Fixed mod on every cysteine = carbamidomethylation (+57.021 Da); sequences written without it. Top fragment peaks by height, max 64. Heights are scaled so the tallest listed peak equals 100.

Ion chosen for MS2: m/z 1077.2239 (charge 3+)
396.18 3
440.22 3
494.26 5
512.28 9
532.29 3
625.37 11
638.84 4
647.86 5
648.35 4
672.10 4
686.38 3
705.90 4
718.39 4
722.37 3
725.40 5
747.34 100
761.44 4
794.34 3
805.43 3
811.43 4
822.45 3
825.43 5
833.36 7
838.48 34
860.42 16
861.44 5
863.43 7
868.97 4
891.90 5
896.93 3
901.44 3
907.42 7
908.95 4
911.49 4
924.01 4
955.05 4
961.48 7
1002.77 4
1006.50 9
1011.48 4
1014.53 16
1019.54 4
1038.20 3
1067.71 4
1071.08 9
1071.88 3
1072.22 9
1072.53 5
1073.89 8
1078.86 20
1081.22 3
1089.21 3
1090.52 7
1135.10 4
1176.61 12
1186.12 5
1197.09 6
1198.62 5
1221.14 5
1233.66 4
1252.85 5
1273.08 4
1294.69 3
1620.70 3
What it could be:
* NQIGVINVPQMVLIDTQYLETLPQSEMR (0.90)
Molecular formula: C141H233N37O45S2
Monoisotopic mass: 3228.6523 Da
Precursor mass error: -0.7 ppm
Matched intensity: 43%
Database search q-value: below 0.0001
Neutral mass: 3228.650 Da
Fragment ions:
ion	m/z
b4-NH3	396.18
b5	512.28
b6	625.37
b7-NH3	722.37
y6	747.34
b8	838.48
y7	860.42
y8	961.48
y9	1090.52
b11-H2O	1176.61

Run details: organism=Flavobacterium sp. F52. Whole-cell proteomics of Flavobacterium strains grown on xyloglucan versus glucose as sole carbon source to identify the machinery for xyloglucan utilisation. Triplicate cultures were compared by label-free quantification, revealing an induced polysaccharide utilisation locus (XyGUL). Sample conditions: strain: DSM2064 (UW101); material: whole cells; medium: minimal A medium with xyloglucan. Protease used: trypsin. MS instrument: Orbitrap Fusion.